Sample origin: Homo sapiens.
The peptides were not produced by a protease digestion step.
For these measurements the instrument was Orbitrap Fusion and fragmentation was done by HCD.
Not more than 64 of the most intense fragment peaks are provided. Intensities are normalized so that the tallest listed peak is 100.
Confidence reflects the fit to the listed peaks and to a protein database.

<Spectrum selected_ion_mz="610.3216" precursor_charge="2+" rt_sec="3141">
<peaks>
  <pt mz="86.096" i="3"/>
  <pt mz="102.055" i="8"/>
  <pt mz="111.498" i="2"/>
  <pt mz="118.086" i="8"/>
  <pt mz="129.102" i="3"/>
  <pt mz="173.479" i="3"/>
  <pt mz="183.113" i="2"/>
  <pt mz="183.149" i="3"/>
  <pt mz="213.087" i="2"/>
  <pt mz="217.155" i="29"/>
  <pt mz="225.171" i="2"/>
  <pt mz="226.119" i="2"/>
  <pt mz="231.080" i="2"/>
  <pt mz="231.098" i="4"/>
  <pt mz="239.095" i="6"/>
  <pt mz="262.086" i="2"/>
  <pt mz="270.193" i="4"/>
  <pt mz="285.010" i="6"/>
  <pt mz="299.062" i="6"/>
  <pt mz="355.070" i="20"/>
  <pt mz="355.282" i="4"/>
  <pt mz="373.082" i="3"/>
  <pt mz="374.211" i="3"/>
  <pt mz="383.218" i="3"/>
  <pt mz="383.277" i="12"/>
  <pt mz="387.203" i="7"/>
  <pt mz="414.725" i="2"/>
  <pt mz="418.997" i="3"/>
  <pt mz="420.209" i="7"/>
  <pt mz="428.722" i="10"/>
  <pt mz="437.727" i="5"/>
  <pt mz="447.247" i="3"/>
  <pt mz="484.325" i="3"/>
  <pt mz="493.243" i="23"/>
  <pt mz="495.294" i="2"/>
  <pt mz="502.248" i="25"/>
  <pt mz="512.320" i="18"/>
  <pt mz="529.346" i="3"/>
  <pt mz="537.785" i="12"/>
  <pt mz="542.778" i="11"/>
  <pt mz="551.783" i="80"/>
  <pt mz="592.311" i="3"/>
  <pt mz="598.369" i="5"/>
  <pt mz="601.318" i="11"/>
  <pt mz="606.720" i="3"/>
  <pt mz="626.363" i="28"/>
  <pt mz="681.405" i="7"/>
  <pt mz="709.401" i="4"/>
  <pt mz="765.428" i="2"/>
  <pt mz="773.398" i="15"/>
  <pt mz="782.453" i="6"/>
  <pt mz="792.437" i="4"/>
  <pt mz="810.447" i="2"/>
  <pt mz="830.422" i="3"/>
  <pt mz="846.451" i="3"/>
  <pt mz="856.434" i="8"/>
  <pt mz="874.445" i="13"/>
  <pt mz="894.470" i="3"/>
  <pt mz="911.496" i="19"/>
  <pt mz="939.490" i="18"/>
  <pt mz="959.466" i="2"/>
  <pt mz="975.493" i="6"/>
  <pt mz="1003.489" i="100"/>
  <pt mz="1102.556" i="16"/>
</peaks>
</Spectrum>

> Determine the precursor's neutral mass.
1218.629 Da [(m/z − 1.00728) × 2].

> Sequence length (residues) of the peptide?
A total of 10 residues.

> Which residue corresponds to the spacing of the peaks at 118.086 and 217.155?
The step is 99.069; valine (V) has residue mass 99.068 and matches it.

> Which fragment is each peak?
* 118.086 = y1+ +V
* 217.155 = y2+ +V
* 447.247 = y4+ +TE
* 270.193 = b2+ +RL
* 383.277 = b3+ +L
* 512.320 = b4+ +E
* 626.363 = b5+ +N
* 773.398 = b6+ +M(+15.99)
* 387.203 = b6++
* 874.445 = b7+ +T
* 437.727 = b7++
* 1003.489 = b8+ +E
* 502.248 = b8++
* 1102.556 = b9+ +V
* 551.783 = b9++
* 495.294 = b4-NH3+
* 709.401 = b6-CH4SO+
* 810.447 = b7-CH4SO+
* 856.434 = b7-H2O+
* 428.722 = b7-H2O++
* 939.490 = b8-CH4SO+
* 493.243 = b8-H2O++
* 542.778 = b9-H2O++
* 355.282 = a3+
* 484.325 = a4+
* 598.369 = a5+
* 846.451 = a7+
* 975.493 = a8+
* 601.318 = parent-H2O++
* 213.087 = TE-H2O internal
* 231.098 = TE internal
* 262.086 = NM(+15.99) internal
* 86.096 = imm L/I
* 102.055 = imm E

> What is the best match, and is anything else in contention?
RLLENM(+15.99)TEVV 99%